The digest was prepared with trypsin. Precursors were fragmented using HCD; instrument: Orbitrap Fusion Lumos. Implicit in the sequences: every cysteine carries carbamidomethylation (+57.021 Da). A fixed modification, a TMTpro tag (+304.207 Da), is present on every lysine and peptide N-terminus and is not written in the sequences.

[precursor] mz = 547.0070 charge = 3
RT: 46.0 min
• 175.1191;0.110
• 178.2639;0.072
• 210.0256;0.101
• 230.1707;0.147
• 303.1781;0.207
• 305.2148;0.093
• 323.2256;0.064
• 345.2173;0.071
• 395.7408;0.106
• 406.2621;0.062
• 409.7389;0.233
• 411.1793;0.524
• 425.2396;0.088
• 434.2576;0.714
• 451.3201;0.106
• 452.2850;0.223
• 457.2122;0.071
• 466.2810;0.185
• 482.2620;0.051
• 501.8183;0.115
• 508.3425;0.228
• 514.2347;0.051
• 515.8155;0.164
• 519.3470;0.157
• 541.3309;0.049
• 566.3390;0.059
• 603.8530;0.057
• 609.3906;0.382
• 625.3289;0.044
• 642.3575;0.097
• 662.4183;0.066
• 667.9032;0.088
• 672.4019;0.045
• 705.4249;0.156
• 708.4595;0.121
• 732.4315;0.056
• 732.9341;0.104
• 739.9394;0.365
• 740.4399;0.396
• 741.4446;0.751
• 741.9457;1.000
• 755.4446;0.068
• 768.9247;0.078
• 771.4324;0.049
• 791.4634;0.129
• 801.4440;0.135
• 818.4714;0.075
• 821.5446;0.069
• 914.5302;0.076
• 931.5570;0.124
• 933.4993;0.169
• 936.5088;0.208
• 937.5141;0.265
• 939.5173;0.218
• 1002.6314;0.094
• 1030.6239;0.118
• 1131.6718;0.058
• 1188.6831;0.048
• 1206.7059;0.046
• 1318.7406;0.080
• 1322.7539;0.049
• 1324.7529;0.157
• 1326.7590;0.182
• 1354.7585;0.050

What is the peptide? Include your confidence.
RVEELVTGK
Est. probability: 99%
Could also be: none

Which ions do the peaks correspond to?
{"305.2148": "whole tag", "345.2173": "b3^2+", "409.7389": "b4^2+", "451.3201": "y1", "466.2810": "b5^2+", "508.3425": "y2", "515.8155": "b6^2+", "541.3309": "precursor-17^3+", "566.3390": "b7^2+", "609.3906": "y3", "672.4019": "b3-17", "708.4595": "y4", "801.4440": "b4-17", "818.4714": "b4", "821.5446": "y5", "914.5302": "b5-17", "931.5570": "b5", "1002.6314": "a6", "1030.6239": "b6", "1131.6718": "b7", "1188.6831": "b8"}

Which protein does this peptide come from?
Ankyrin repeat domain-containing protein 1 (Ankrd1, Q9CR42), residues 5 to 13.

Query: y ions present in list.
y1, y2, y3, y4 and y5.